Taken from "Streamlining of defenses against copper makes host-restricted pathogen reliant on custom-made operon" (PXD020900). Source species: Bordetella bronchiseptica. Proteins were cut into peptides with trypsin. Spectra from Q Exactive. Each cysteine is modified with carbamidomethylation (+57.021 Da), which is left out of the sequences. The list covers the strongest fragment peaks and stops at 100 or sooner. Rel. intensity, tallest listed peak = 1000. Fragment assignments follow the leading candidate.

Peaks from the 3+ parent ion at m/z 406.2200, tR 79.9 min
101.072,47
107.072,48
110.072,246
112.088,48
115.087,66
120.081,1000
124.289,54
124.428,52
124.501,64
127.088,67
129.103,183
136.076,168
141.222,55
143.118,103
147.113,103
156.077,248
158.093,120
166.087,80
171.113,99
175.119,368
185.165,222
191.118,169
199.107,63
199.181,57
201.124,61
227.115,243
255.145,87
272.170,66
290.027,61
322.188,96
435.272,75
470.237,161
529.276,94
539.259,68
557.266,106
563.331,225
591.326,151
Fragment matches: 175.119 y1 +R, 322.188 y2 +F, 435.272 y3 +L, 563.331 y5 +GA, 470.237 b4, 557.266 b5 +S, 158.093 y1-NH3, 227.115 b2-NH3, 539.259 b5-H2O, 529.276 a5, 112.088 imm R-NH3, 120.081 imm F
Matches:
1. SRPESPGALFR	high
PTMs: none | Calculated mass: 1215.6360 Da | Share of listed intensity explained: 50% | Bonds covered: 6 of 10 | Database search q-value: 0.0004 | Observed mass: 1215.638 Da